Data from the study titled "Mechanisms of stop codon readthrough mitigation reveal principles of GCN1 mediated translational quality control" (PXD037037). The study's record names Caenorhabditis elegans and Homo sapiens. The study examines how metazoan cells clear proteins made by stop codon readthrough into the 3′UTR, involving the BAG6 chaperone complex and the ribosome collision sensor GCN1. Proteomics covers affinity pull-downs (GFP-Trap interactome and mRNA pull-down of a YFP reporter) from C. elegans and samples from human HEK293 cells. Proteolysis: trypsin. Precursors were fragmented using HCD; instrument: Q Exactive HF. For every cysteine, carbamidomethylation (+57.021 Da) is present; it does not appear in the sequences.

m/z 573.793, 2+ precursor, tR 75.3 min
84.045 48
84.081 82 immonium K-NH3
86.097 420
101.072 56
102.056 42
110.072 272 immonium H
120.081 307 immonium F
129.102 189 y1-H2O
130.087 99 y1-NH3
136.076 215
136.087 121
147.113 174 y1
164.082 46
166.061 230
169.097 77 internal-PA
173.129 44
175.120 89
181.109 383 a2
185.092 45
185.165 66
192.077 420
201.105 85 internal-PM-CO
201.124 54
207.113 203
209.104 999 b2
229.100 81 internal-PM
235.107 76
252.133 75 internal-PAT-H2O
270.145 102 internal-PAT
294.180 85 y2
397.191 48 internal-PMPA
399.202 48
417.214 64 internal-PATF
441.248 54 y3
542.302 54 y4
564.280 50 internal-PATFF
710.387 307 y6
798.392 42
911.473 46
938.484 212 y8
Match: AHPMPATFFK, 0.99
Modified residues: none
Chemical formula: C55H79N13O12S
Bond coverage: 6 of 9
Observed mass: 1145.571 Da
Residues whose order the peaks leave open: A1-H2, P3-M4, P5-A6